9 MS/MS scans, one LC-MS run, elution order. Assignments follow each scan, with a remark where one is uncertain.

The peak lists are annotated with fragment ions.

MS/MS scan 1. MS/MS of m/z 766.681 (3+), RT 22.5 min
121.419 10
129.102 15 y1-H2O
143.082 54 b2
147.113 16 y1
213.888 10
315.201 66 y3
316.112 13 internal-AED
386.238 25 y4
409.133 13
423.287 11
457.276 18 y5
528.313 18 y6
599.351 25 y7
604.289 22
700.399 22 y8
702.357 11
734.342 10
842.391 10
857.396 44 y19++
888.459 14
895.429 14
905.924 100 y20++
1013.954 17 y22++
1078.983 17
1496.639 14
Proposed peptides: {"AAEDTPPATASSDSSSTTAAAAPAK and a sodium ion in place of a proton (+21.982 Da), position not fixed by the fragments": "tentative, 40%"}
Observed mass: 2297.021 Da

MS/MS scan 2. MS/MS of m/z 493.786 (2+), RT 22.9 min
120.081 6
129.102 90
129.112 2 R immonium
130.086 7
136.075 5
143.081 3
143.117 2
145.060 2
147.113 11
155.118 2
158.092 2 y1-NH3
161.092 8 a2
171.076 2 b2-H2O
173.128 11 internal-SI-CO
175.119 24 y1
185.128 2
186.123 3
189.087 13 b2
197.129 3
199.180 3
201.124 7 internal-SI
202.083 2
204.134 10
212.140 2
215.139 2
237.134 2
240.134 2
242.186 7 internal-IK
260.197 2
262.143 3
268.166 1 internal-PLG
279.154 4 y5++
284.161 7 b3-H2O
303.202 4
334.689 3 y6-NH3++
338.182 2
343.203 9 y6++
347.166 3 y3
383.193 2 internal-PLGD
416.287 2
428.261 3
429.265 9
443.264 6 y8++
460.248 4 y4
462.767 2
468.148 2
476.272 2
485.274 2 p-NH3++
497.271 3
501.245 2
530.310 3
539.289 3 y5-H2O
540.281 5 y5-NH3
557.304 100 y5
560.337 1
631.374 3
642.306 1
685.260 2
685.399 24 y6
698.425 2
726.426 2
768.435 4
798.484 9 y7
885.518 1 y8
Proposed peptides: {"TSIKPLGDR": "confident, 99%"}
Modified residues: none
Chemical formula: C42H75N13O14
Protein match: 20 kDa chaperonin, chloroplastic (CPN20, O65282)
Protein positions: 60-68
Taxon: Arabidopsis thaliana
Observed mass: 985.557 Da
Termini: one end was not made by the enzyme

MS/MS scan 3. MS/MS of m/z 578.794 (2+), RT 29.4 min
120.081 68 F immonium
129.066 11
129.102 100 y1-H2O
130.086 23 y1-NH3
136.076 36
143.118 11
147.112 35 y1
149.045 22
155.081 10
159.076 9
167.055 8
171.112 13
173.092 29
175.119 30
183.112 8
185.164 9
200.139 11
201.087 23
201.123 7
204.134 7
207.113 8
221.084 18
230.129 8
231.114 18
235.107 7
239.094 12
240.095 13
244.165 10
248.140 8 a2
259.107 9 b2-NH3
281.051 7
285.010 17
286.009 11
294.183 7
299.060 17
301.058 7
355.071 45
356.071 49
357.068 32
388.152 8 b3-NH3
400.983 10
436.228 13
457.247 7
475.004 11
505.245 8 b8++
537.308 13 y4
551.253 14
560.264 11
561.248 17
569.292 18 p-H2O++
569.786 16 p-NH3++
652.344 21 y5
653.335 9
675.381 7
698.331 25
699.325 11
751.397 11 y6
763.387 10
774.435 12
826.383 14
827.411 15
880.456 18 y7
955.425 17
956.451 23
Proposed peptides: {"QFEVDSFRK via the M+1 peak": "confident, 99%"}
Modified residues: none
Chemical formula: C52H78N14O16
Observed mass: 1155.573 Da (M+1 peak)

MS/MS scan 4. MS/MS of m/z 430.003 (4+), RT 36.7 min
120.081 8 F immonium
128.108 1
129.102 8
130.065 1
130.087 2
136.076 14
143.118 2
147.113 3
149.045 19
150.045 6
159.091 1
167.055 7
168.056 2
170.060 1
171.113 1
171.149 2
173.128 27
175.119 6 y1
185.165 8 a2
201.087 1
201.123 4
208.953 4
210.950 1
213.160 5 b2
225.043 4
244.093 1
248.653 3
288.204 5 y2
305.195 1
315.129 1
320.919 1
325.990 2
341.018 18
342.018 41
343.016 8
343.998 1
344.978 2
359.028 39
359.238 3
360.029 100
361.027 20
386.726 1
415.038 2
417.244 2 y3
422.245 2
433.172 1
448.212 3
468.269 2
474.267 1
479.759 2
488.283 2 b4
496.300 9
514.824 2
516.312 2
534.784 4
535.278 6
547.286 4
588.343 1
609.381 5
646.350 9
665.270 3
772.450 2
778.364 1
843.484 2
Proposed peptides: {"VLM(+15.99)KPGKPLTFAEIR via the M+1 peak": "doubtful, 35%", "VLMKP(+15.99)GKPLTFAEIR via the M+1 peak": "doubtful, 5%"}
Observed mass: 1715.983 Da (M+1 peak)

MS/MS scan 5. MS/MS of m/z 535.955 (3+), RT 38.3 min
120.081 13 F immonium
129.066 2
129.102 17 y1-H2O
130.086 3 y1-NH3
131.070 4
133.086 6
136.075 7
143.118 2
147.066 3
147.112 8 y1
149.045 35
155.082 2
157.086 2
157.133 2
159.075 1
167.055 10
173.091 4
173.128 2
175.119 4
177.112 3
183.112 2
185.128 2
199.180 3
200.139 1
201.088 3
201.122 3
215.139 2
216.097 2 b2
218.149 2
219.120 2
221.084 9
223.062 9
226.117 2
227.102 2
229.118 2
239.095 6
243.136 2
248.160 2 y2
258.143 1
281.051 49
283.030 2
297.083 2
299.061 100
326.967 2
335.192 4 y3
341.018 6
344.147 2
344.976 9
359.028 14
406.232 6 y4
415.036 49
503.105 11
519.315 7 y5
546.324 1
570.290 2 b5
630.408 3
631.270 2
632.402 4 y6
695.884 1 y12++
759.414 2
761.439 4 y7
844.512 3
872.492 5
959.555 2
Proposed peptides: {"TNKPQ(+0.98)FQEIIASTK": "leaning, 80%"}
Observed mass: 1604.843 Da

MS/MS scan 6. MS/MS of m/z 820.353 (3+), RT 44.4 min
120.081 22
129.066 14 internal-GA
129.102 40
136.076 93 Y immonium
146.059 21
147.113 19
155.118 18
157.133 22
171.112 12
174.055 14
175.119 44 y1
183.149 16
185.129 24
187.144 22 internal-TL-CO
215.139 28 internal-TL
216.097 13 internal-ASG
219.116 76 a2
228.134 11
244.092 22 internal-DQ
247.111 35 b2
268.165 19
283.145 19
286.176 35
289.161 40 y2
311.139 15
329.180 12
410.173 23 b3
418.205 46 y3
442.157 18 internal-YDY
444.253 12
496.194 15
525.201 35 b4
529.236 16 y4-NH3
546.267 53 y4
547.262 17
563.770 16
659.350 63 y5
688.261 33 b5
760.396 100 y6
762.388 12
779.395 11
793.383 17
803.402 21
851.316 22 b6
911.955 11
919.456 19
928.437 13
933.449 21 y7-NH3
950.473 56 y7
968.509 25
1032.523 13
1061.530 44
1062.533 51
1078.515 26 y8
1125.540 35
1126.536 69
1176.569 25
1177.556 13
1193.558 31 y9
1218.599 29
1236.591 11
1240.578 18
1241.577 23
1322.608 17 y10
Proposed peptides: {"M(+15.99)VYDYYASGAEDQW(+3.99)TLQENR": "fairly confident, 90%"}
Modified residues: oxidation on M1 and oxidation to kynurenine on W14
Chemical formula: C106H151N27O39S
Observed mass: 2458.037 Da

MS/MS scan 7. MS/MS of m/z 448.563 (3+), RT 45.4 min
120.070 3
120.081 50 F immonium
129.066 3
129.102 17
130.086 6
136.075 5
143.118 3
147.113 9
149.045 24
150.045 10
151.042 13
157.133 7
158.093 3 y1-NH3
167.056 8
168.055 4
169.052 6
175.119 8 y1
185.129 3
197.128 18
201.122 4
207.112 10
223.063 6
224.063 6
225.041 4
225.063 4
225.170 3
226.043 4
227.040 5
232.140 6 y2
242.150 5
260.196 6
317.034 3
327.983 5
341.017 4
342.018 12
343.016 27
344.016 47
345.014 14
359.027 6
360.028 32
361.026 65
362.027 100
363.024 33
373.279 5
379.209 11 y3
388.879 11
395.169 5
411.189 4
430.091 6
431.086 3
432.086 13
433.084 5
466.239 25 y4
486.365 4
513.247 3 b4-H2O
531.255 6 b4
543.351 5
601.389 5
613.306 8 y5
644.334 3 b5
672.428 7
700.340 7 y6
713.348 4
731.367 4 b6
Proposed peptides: {"KPW(+31.99)SLSFSFGR": "leaning, 70%"}
Observed mass: 1342.667 Da

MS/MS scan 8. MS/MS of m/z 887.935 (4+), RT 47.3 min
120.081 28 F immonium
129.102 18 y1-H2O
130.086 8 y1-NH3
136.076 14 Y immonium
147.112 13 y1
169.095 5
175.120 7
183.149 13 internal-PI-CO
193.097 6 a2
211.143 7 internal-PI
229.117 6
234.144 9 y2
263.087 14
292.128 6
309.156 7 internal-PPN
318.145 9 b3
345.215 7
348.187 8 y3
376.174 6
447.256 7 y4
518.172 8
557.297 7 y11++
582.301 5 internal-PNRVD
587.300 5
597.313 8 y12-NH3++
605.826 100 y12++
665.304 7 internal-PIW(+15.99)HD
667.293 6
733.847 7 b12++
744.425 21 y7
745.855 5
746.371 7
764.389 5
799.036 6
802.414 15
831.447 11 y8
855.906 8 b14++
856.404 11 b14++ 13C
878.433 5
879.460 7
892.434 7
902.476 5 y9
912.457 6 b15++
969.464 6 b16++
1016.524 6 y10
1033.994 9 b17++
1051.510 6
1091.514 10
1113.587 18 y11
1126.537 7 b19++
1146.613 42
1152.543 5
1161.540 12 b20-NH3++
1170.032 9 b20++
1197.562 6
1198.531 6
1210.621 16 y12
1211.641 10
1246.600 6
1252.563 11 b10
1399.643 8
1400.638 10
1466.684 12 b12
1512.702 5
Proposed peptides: {"GYPIW(+15.99)HDPNRVDPFLNENASPPNASPSIVNSK": "tentative, 60%", "GYPIWH(+15.99)DPNRVDPFLNENASPPNASPSIVNSK": "doubtful, 10%"}
Observed mass: 3547.711 Da

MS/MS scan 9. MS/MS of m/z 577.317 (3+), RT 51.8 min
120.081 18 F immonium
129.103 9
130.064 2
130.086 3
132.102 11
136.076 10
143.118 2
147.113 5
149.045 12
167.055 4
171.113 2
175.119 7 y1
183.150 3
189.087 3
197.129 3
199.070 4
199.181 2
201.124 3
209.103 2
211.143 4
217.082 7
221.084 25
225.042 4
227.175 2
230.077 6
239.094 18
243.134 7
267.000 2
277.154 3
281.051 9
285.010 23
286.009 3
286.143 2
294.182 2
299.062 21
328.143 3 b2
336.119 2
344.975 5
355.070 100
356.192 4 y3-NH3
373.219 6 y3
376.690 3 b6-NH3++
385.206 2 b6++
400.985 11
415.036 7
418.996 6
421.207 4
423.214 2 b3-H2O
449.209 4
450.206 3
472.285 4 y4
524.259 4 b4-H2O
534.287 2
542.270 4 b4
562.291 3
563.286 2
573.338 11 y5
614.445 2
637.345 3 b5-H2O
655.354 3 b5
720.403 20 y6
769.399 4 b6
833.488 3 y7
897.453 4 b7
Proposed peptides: {"HW(+3.99)ITINQLFTVPTR": "fairly confident, 90%"}
Modified residues: oxidation to kynurenine on W2
Chemical formula: C80H124N22O21
Observed mass: 1728.929 Da

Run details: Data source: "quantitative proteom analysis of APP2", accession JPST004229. Species: Arabidopsis thaliana. Cleavage enzyme: trypsin. Run on Orbitrap Exploris 480, fragmented with HCD.